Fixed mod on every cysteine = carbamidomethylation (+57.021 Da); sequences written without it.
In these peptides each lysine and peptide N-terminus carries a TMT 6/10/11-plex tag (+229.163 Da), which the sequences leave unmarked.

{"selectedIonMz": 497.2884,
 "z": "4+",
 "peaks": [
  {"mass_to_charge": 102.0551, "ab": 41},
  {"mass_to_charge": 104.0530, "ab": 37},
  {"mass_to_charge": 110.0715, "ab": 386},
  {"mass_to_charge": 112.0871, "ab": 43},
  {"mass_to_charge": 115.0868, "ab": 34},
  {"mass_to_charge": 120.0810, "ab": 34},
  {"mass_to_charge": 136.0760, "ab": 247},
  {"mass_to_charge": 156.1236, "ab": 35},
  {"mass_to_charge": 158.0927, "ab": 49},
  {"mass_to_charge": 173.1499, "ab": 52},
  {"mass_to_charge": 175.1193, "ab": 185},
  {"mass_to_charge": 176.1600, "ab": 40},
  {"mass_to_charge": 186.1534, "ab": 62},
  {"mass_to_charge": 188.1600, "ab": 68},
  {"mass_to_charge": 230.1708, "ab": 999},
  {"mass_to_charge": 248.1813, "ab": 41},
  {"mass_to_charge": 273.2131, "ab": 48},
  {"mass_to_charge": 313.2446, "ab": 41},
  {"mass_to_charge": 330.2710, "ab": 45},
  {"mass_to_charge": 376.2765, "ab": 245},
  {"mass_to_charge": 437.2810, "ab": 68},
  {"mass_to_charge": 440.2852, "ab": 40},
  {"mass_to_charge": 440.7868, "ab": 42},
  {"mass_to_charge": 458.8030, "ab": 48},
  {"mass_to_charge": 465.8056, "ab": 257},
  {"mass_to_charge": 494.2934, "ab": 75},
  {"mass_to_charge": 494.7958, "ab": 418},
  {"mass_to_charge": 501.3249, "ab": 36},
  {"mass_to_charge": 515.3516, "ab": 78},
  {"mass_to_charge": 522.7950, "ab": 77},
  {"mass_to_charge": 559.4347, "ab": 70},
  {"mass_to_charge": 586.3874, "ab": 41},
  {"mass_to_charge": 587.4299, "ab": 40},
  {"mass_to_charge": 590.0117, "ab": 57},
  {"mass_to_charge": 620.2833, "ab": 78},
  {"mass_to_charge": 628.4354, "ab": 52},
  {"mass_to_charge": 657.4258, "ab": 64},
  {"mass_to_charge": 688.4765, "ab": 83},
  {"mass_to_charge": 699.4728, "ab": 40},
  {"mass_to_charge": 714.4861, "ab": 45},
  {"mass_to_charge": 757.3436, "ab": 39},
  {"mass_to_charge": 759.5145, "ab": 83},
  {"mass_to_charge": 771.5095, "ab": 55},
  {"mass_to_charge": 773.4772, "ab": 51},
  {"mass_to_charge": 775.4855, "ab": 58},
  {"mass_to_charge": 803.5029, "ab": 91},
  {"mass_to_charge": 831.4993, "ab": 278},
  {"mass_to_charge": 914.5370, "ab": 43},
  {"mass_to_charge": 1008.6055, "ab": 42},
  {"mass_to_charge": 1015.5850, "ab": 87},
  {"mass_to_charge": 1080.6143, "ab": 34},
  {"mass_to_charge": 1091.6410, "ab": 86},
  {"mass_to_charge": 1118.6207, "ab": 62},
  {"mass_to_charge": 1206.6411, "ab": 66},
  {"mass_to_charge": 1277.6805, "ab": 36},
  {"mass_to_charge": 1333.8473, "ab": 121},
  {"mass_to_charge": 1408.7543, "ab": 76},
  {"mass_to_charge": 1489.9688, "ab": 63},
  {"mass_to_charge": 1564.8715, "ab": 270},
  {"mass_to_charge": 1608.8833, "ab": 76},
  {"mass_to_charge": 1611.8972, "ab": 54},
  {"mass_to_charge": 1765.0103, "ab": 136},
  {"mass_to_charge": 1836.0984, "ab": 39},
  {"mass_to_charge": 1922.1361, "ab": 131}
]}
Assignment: KEDM(ox)EYALRK
Confidence in the match: firm
Close rivals: none in contention
Modifications: oxidation on M4 | Intensity explained: 41% | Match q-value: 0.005 | Protein match: Serine/arginine-rich splicing factor 9 (SRSF9, Q13242) | Order taken from the database: E2-D3, Y6-R9
Peak assignments:
102.06	imm. E
104.05	imm. M
112.09	imm. R-NH3
136.08	imm. Y
230.17	cleaved tag
376.28	y1
440.29	y5²⁺
440.79	y5²⁺ isotope
515.35	y2-NH3
559.43	a1
587.43	b1
628.44	y3-NH3
688.48	a2
699.47	y4-NH3
803.50	a3
831.50	b3
914.54	b4-CH4SO
1008.61	y6
1091.64	y7-CH4SO
1206.64	b6-CH4SO
1277.68	b7-CH4SO

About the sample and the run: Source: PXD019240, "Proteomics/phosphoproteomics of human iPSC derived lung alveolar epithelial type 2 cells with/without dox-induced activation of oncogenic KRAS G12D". Sample: Homo sapiens. Protein digestion was performed with trypsin. Measurements were performed with Q Exactive HF-X as the instrument. Where isotope peaks gave a fragment's charge, it was converted to its singly charged m/z.